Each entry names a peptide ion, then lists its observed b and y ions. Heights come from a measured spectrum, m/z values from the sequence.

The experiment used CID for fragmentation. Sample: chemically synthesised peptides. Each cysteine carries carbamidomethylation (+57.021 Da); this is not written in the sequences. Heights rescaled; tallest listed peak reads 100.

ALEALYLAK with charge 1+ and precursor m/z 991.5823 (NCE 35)
314.171   6 = b3
331.234   8 = y3
385.208   12 = b4
494.297   32 = y4
498.292   27 = b5
607.381   15 = y5
661.356   100 = b6
678.419   34 = y6
774.440   62 = b7
807.461   10 = y7
845.477   46 = b8
920.545   1 = y8

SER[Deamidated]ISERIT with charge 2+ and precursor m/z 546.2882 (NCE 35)
217.082   17 = b2
233.150   8 = y2
244.129   2 = b4²⁺
303.166   1 = y5²⁺
352.167   10 = b6²⁺
359.708   3 = y6²⁺
374.167   33 = b3
389.251   32 = y3
430.217   16 = b7²⁺
438.251   30 = y7²⁺
487.251   100 = b4
502.772   9 = y8²⁺
518.293   35 = y4
574.283   7 = b5
605.325   64 = y5
703.326   10 = b6
718.409   45 = y6
859.427   20 = b7
875.495   12 = y7
972.511   7 = b8

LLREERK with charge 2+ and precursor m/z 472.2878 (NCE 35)
147.113   30 = y1
227.175   11 = b2
256.663   4 = b4²⁺
281.153   3 = y4²⁺
303.214   35 = y2
321.184   3 = b5²⁺
359.204   29 = y5²⁺
383.277   18 = b3
399.235   77 = b6²⁺
415.746   17 = y6²⁺
432.257   60 = y3
512.319   86 = b4
561.299   13 = y4
641.362   62 = b5
717.400   3 = y5
797.463   100 = b6
830.484   3 = y6

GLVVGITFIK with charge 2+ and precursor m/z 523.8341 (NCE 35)
171.113   10 = b2
260.197   3 = y2
270.181   43 = b3
369.250   40 = b4
389.247   4 = y7²⁺
407.265   18 = y3
426.271   12 = b5
438.781   42 = y8²⁺
495.323   5 = y9²⁺
508.313   22 = y4
539.355   14 = b6
621.397   16 = y5
640.403   16 = b7
678.419   100 = y6
777.487   70 = y7
787.471   3 = b8
876.555   21 = y8
900.555   20 = b9

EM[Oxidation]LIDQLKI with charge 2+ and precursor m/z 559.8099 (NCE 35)
260.197   29 = y2
277.085   5 = b2
365.229   1 = y6²⁺
373.281   16 = y3
390.169   8 = b3
421.771   6 = y7²⁺
494.263   39 = b8²⁺
495.289   17 = y8²⁺
501.340   15 = y4
503.253   18 = b4
616.366   100 = y5
618.280   4 = b5
729.451   33 = y6
746.339   3 = b6
842.535   48 = y7
859.423   33 = b7
987.518   7 = b8

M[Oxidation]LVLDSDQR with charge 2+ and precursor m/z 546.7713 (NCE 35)
261.127   33 = b2
303.178   16 = y2
360.195   66 = b3
418.204   3 = y3
473.279   11 = b4
505.237   14 = y4
588.306   7 = b5
620.263   32 = y5
675.338   2 = b6
733.348   100 = y6
790.365   12 = b7
832.416   48 = y7
918.424   1 = b8
945.500   1 = y8